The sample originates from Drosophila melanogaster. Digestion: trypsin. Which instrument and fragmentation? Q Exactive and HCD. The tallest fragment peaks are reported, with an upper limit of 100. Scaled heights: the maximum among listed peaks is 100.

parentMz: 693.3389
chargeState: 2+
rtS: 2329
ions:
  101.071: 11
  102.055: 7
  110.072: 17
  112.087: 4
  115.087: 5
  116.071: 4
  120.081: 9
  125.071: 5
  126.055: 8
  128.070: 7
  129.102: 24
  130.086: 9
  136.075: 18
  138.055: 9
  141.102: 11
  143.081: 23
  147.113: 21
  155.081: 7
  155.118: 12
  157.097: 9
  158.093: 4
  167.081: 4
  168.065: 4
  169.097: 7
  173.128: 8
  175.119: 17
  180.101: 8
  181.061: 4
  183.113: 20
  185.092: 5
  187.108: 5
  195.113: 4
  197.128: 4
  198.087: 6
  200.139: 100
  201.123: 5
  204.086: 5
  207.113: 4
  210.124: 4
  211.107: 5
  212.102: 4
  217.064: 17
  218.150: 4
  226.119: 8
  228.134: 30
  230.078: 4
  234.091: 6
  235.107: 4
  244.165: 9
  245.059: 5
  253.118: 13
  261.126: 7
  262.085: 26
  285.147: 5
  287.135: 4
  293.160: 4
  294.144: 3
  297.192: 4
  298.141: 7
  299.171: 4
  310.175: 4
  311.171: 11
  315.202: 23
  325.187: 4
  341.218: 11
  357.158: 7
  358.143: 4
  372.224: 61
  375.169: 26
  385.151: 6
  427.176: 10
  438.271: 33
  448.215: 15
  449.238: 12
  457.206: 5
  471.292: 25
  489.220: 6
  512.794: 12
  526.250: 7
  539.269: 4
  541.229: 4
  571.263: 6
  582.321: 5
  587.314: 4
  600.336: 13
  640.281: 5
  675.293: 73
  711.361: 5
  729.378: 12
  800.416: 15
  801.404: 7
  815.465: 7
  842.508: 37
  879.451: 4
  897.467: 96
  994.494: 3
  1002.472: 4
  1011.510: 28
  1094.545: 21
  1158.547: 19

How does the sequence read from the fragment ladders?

The 2+ precursor at m/z 693.3389 corresponds to a neutral mass of 1384.663 Da.

Beginning at water plus a proton (19.018), read the y ions from the C-terminus:
y1 147.113: +128.095 = K
y2 218.150: +71.037 = A
y3 315.202: +97.052 = P
y4 372.224: +57.022 = G
y5 471.292: +99.068 = V
y6 600.336: +129.044 = E
y7 729.378: +129.042 = E
y8 800.416: +71.038 = A
y9 897.467: +97.051 = P
y10 1011.510: +114.043 = N
y11 1158.547: +147.037 = M(+15.99)
Gap from the last y ion to MH+: 227.12 = maybe A + R, or L/I + N, or Q + V; order not shown

b series from the N-terminal end, starting value H+ (1.007):
b2 228.134: +227.127 = maybe A + R, or L/I + N, or Q + V; order not shown
b3 375.169: +147.035 = M(+15.99)

These singly charged ions give only part of the sequence: [227.127]M[+15.9949]NPAEEVGPAK.

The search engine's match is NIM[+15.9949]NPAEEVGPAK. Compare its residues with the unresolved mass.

227.127: NI, 227.127 by calculation
Its calculated mass is 1384.666 Da, and the precursor gives 1384.663.

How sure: very strong
Assignments: 102.055: E immonium, 129.102: y1-18, 130.086: y1-17, 141.102: PA-28 internal, 147.113: y1, 155.081: GP internal, 157.097: VG internal, 169.097: PA internal, 200.139: a2, 201.123: y2-17, 210.124: b2-18, 211.107: b2-17, 212.102: NP internal, 218.150: y2, 226.119: GPA internal, 228.134: b2, 234.091: M[+15.9949]N-28 internal, 261.126: IM[+15.9949] internal, 262.085: M[+15.9949]N internal, 297.192: y3-18, 298.141: PAE internal, 311.171: b3-64, 315.202: y3, 325.187: VGPA internal, 357.158: b3-18, 358.143: b3-17, 372.224: y4, 375.169: b3, 449.238: y9^2+, 471.292: y5, 526.250: PAEEV internal, 571.263: y11-17^2+, 582.321: y6-18, 600.336: y6, 640.281: b6-17, 711.361: y7-18, 729.378: y7, 800.416: y8, 879.451: y9-18, 897.467: y9, 1011.510: y10, 1094.545: y11-64, 1158.547: y11